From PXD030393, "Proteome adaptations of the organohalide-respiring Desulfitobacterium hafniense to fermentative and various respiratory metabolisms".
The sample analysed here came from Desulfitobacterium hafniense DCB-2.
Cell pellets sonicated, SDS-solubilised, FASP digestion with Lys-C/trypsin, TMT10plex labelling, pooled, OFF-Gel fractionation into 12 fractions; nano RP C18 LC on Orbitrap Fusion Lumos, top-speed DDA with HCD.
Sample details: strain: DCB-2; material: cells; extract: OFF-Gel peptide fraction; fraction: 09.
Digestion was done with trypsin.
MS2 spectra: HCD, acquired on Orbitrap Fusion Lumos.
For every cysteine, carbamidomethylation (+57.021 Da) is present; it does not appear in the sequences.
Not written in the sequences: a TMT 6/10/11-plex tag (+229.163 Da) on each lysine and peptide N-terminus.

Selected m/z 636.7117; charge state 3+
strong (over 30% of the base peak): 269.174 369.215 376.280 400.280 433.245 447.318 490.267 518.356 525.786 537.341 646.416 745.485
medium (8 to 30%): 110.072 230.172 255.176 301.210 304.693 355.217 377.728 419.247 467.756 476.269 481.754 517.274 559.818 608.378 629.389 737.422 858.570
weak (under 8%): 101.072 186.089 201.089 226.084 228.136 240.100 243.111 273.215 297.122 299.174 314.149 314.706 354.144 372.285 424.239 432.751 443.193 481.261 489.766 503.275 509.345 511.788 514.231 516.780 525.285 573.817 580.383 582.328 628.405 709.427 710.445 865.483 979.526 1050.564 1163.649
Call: AVHAEQNALVQAAK
Confidence in the match: confident
Chemical formula: C78[13C]8H144N22[15N]2O24; Backbone bonds with an ion: 13 of 13; Taxon: Desulfitobacterium hafniense
Identified fragments:
Imm-Q	101.072
Imm-H	110.072
NA internal	186.089
AE internal	201.089
VQ internal	228.136
cleaved tag	230.172
QN internal	243.111
b3++	269.174
a1+	273.215
NAL internal	299.174
b1+	301.210
b4++	304.693
QNA internal	314.149
b5++	369.215
a2+	372.285
y1+	376.280
b2+	400.280
b6-H2O++	424.239
b6++	433.245
AEQN internal	443.193
y2+	447.318
b7-H2O++	481.261
b7-NH3++	481.754
b7++	490.267
a3+	509.345
b8-H2O++	516.780
b8-NH3++	517.274
y3+	518.356
b8++	525.786
b3+	537.341
b9-NH3++	573.817
a4+	580.383
b9++	582.328
b4+	608.378
y4-H2O+	628.405
y4-NH3+	629.389
y4+	646.416
a5+	709.427
b5+	737.422
y5+	745.485
y6+	858.570
b6+	865.483
b7+	979.526
b8+	1050.564
b9+	1163.649